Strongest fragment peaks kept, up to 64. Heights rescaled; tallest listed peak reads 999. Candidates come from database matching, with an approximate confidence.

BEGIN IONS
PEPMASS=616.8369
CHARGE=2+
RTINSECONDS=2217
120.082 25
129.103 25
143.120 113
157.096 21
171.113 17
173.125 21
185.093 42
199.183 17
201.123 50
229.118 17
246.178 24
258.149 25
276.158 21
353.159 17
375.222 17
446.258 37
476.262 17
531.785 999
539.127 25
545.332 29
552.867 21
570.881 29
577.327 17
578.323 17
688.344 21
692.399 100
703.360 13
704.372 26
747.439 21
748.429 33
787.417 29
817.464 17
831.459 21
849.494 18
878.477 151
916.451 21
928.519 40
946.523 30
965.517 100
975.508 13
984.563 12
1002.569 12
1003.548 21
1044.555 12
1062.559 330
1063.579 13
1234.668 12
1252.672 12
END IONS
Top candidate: AVPSWFVAVEK
Probability: 99%
Also possible: none close
Molecular formula: C60H89N13O15
Theoretical neutral mass: 1231.6601 Da
Precursor mass error: -0.7 ppm
Matched intensity: 80%
Cleavages seen: 8 of 10
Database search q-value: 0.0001
Observed mass: 1231.659 Da
What each peak is: {"531.785": "y9^2+", "1062.559": "y9", "878.477": "y7", "143.120": "a2", "965.517": "y8", "692.399": "y6", "201.123": "int(VE-28)", "185.093": "int(PS)", "446.258": "y4", "545.332": "y5", "787.417": "b7", "258.149": "y2-18", "120.082": "F immonium", "129.103": "y1-18", "157.096": "int(PS-28)", "276.158": "y2", "688.344": "b6", "229.118": "int(VE)", "171.113": "b2", "375.222": "y3", "1044.555": "y9-18"}

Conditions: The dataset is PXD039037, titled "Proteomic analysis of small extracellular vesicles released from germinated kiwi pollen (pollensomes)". Sample source (organism): Actinidia chinensis. The sample: material: extracellular vesicles from pollen; treatment: germinated pollen; medium: germination medium (10% sucrose, boric acid, calcium nitrate). Protein digestion was performed with trypsin. MS used: TripleTOF 6600.